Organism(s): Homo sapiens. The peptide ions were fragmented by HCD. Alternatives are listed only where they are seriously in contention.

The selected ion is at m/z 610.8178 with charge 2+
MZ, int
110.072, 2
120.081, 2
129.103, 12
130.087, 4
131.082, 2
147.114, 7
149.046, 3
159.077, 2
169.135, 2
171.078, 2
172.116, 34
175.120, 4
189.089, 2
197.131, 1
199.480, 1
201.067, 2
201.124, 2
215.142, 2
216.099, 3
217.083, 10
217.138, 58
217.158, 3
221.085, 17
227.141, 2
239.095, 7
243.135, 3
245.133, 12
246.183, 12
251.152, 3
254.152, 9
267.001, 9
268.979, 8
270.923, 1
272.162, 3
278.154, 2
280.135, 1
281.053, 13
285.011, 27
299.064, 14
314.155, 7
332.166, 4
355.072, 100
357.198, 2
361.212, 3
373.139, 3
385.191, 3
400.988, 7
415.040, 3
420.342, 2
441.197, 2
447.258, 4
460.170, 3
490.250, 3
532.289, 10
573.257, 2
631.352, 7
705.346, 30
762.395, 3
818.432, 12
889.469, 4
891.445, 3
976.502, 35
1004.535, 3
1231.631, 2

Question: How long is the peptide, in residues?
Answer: It has 11 residues.

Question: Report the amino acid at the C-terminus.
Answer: K, that is, lysine.

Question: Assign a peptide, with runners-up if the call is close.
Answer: MLSALSQEDVK (0.99)

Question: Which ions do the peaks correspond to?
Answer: 129.10: y1-H2O, 130.09: y1-NH3, 147.11: y1, 217.14: a2, 245.13: b2, 246.18: y2, 254.15: LSA-H2O internal, 272.16: LSA internal, 314.16: b3-H2O, 332.17: b3, 361.21: y3, 373.14: QED internal, 385.19: b4-H2O, 460.17: SQED internal, 490.25: y4, 705.35: y6, 818.43: y7, 889.47: y8, 976.50: y9

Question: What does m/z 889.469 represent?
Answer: Peak at m/z 889.469, assigned y8: the last 8 residues (ALSQEDVK), charge 1+.

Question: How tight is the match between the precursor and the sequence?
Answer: Calculation gives m/z 610.8132, hence an error of +7.5 ppm.

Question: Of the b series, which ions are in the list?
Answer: b2 and b3.